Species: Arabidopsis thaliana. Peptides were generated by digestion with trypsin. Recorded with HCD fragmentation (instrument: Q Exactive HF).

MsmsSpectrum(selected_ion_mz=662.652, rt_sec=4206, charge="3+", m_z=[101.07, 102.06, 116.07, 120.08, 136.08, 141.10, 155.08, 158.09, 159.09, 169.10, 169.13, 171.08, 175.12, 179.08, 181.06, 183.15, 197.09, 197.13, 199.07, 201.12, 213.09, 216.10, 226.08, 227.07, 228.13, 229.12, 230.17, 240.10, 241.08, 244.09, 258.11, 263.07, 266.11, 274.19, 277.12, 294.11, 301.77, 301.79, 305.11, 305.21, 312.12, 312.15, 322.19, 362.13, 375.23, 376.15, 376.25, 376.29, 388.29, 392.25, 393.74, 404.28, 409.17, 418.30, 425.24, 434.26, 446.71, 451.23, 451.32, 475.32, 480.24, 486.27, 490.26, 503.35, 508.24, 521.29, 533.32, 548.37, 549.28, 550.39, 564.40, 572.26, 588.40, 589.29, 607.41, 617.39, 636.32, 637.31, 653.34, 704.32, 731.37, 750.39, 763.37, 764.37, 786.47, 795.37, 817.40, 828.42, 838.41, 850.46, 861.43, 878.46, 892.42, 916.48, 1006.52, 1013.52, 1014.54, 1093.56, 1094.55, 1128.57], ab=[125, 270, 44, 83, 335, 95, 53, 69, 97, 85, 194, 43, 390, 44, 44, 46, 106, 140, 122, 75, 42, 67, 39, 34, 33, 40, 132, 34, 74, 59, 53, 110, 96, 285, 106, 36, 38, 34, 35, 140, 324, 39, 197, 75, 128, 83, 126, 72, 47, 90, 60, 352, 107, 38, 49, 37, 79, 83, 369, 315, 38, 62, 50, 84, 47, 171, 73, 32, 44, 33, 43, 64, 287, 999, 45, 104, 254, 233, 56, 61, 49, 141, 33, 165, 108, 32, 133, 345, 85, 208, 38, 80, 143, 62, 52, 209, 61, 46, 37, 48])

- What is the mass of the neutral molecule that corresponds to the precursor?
  1984.934 Da, i.e. (m/z − 1.00728) × 3.

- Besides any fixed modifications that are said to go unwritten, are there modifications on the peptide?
  Yes, a TMTpro tag on the N-terminus.

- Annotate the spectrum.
  y1 = 175.12, y2 = 322.19, y3 = 451.23, y4 = 637.31, y5 = 750.39, y6 = 878.46, y7 = 1006.52, b1 = 392.25, b2 = 521.29, b3 = 636.32, b4 = 764.37, y1-NH3 = 158.09, y6-NH3 = 861.43, Imm-Q = 101.07, Imm-E = 102.06, Imm-F = 120.08, Imm-W = 159.09, intact tag = 305.21

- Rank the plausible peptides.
  [+304.2071]-SEDQESQQLWEFR [90%]
Probably mixed in: [+304.2071]-AVLM[+15.9949]DLEPGTM[+15.9949]DSLR [z=3] - y3 = 375.23, b2 = 475.32, y4 = 490.26, b3 = 588.40, y7 = 795.37, b5 = 850.46, y8 = 892.42